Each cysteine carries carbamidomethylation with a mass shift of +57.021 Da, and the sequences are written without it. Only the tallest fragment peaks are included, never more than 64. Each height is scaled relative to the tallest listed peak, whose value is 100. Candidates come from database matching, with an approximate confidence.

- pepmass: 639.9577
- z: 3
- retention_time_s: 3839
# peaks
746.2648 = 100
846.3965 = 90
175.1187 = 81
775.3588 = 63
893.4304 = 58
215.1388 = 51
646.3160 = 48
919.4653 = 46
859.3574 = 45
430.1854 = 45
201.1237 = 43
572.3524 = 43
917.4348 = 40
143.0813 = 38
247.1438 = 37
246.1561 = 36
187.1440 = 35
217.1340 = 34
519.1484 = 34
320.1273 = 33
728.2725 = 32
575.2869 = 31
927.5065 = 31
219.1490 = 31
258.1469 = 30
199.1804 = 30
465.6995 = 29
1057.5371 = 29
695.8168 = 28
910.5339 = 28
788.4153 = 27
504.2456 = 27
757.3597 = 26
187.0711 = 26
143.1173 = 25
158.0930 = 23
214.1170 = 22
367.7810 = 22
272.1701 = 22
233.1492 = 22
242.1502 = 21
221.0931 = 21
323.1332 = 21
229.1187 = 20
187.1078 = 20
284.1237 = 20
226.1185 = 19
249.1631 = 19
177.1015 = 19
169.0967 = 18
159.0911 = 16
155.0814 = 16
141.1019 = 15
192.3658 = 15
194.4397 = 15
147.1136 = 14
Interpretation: CQDDLGGLAAAAEAAEEAR
Est. probability: 99%
Alternative assignments: n/a
Mods: only the fixed ones
Formula: C76H124N24O32S
Error: -1.1 ppm
Backbone bonds with an ion: 10 of 18
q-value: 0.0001
From protein: Mitochondrial fusion and transport protein ugo1 (MMYC01_206649, A0A175VZ83)
Position in protein: 103-121
Observed mass: 1916.851 Da
Fragment ions:
y1-NH3+	158.0930
y1+	175.1187
int(AAA)	214.1170
int(GLA)	242.1502
y2+	246.1561
y4+	504.2456
b4+	519.1484
y5+	575.2869
y6+	646.3160
b7-H2O+	728.2725
y7-H2O+	757.3597
y7+	775.3588
y8+	846.3965
b8+	859.3574
y9+	917.4348

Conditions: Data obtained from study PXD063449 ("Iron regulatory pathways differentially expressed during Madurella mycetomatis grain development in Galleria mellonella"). The material is from Madurella mycetomatis. Protein cleavage by trypsin. Tandem mass spectra were obtained on Q Exactive by means of HCD fragmentation.